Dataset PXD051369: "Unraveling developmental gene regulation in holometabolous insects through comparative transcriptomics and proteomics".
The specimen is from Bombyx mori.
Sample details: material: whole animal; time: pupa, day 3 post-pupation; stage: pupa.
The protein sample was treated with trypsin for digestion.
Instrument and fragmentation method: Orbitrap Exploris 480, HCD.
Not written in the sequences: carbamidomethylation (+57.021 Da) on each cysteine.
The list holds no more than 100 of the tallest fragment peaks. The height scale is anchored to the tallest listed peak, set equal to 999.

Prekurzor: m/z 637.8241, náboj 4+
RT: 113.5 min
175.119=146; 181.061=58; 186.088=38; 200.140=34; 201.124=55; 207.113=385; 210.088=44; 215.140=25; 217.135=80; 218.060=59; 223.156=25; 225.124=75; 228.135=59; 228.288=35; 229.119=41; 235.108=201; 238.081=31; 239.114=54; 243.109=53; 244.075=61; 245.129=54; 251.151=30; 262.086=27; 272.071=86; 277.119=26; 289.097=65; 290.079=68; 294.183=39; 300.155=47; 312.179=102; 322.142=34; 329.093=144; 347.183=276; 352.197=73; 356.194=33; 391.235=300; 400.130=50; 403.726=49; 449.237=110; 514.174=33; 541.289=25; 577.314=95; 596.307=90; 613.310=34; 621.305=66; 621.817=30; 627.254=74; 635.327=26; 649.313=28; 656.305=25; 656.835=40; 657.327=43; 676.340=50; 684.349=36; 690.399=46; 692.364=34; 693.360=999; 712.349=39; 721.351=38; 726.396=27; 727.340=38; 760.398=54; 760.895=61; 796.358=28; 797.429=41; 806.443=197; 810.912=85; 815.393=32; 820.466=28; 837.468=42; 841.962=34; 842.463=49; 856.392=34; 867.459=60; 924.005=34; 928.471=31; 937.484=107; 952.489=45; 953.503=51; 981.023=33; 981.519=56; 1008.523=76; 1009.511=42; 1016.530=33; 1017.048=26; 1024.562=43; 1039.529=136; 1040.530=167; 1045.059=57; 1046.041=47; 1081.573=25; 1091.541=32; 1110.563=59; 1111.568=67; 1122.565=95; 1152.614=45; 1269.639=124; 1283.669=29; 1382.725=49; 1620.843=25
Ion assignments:
m/z 175.12: y1
m/z 312.18: y2
m/z 449.24: y3
m/z 225.12: y3(2+)
m/z 596.31: y4
m/z 693.36: y5
m/z 347.18: y5(2+)
m/z 806.44: y6
m/z 403.73: y6(2+)
m/z 937.48: y7
m/z 1008.52: y8
m/z 1122.57: y9
m/z 1269.64: y10
m/z 635.33: y10(2+)
m/z 1382.73: y11
m/z 760.40: y12(2+)
m/z 1620.84: y13
m/z 810.91: y13(2+)
m/z 867.46: y14(2+)
m/z 924.01: y15(2+)
m/z 981.02: y16(2+)
m/z 1016.53: y17(2+)
m/z 1045.06: y18(2+)
m/z 300.16: b3
m/z 676.34: y5-NH3
m/z 186.09: int AN
m/z 200.14: int NL-CO
m/z 201.12: int VE-CO
m/z 215.14: int IT
m/z 217.14: int PF-CO
m/z 218.06: int CG
m/z 223.16: int HL-CO
m/z 228.14: int NL
m/z 229.12: int VE
m/z 239.11: int TH
m/z 243.11: int GAN
m/z 245.13: int PF
m/z 251.15: int HL
m/z 262.09: int EC-CO
m/z 272.07: int EC-H2O
m/z 289.10: int CGA
m/z 290.08: int EC
m/z 352.20: int ITH
m/z 356.19: int GANL
m/z 760.90: y12(2+) M+1
m/z 981.52: y16(2+) M+1
Peptide call: AVECGANLITHLFNAMLPFHHR
Reliability: almost certain, 99%
Error: +1.8 ppm | Backbone bonds with an ion: 19 of 21 | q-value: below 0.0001 | Protein match: N-acetylglucosamine-6-phosphate deacetylase (A0A8R2AIC6) | Organism: Bombyx mori | Measured neutral mass: 2547.267 Da | Residues the ladder does not order: A1-E3